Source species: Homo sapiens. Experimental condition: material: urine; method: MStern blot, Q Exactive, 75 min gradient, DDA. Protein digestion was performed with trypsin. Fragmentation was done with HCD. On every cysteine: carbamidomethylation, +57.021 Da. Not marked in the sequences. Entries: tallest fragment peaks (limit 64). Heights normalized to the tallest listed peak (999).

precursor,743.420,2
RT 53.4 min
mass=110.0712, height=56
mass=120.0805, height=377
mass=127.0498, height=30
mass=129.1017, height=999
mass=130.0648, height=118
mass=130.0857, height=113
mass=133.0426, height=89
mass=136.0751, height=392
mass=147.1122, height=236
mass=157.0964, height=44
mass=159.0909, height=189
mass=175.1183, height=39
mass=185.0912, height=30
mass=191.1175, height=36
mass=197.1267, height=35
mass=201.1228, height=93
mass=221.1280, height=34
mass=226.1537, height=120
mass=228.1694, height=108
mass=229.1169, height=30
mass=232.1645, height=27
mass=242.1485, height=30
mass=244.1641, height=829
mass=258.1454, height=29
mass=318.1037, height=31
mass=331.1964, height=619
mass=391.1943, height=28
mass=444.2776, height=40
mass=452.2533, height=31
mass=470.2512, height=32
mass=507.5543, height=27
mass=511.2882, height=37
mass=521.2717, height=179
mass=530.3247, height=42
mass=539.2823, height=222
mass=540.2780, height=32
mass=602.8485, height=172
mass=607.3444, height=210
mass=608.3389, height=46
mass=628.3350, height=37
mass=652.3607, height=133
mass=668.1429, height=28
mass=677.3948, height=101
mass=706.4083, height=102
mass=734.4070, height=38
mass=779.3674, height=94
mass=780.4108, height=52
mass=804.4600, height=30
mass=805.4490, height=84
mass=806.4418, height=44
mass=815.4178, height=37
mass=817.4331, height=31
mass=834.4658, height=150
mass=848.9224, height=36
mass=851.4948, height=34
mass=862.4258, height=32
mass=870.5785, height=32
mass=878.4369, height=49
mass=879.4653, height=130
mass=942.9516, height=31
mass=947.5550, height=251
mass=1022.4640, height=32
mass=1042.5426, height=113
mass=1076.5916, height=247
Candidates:
1. (-17.03)-QAVKELQVYISPK	0.99
Modifications: cyclisation to pyroglutamate on the N-terminus
Formula: C69H112N16O20
Calculated monoisotopic mass: 1484.8239 Da
Matched intensity: 73%
Backbone bonds with an ion: 10 of 12
Species: Homo sapiens
Peak assignments:
mz,ion
129.10,y1-H2O
130.09,y1-NH3
136.08,immonium Y
147.11,y1
157.10,internal SP-CO
185.09,internal SP
201.12,internal IS
226.15,y2-H2O
228.17,internal VK
242.15,internal LQ
244.16,y2
258.15,internal KE
331.20,y3
391.19,internal QVY
444.28,y4
511.29,a5
521.27,b5-H2O
539.28,b5
602.85,y10^2+
607.34,y5
652.36,b6
706.41,y6
734.41,precursor-H2O^2+
780.41,b7
817.43,y7-NH3
834.47,y7
947.56,y8
1042.54,b9
1076.59,y9